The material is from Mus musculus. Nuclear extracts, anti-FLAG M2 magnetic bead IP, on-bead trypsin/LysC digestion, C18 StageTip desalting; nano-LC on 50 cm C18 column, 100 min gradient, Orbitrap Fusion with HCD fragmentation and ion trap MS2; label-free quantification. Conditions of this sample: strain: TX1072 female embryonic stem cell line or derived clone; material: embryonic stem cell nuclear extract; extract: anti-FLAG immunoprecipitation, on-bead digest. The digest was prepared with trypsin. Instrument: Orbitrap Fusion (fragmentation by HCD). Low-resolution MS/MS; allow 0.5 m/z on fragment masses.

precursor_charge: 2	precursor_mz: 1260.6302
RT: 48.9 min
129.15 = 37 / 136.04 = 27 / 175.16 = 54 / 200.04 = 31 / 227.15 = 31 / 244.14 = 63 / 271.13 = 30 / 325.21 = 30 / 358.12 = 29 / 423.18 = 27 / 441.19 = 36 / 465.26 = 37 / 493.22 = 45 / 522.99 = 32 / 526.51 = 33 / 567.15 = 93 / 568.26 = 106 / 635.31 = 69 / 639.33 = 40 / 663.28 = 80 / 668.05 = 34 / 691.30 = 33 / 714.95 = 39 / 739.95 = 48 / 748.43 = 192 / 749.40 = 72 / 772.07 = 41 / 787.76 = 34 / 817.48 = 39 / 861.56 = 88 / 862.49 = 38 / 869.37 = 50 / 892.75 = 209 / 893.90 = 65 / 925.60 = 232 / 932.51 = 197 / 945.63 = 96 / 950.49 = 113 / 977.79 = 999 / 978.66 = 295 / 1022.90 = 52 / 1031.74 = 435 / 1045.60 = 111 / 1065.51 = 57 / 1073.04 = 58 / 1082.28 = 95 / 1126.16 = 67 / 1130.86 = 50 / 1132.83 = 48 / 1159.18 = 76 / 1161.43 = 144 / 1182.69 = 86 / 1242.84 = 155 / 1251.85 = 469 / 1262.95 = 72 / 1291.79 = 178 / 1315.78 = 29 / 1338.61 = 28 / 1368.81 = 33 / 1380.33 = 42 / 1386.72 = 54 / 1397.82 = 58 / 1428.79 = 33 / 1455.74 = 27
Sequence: AQASTPDLGHSSWHLALGGGTVTTR (prob. 99%)
Calculated mass: 2519.2517 Da | Share of listed intensity explained: 42% | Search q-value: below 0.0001 | Organism: Mus musculus | Precursor neutral mass: 2519.246 Da | Residues the ladder does not order: A1-Q2, P6-D7, L8-H10, G19-T24
Matched peaks:
| m/z | ion |
|---|---|
| 175.16 | y1 |
| 200.04 | b2 |
| 271.13 | b3 |
| 358.12 | b4 |
| 441.19 | b5-H2O |
| 691.30 | y7 |
| 748.43 | y8 |
| 749.40 | y8 isotope |
| 772.07 | y15++ |
| 861.56 | y9 |
| 862.49 | y9 isotope |
| 925.60 | y18++ |
| 932.51 | y10 |
| 950.49 | a10 |
| 1031.74 | y20++ |
| 1045.60 | y11 |
| 1065.51 | b11 |
| 1082.28 | y21++ |
| 1161.43 | y23++ |
| 1182.69 | y12 |
| 1251.85 | prec-H2O++ |
| 1338.61 | b13 |
| 1368.81 | y13 |
| 1455.74 | y14 |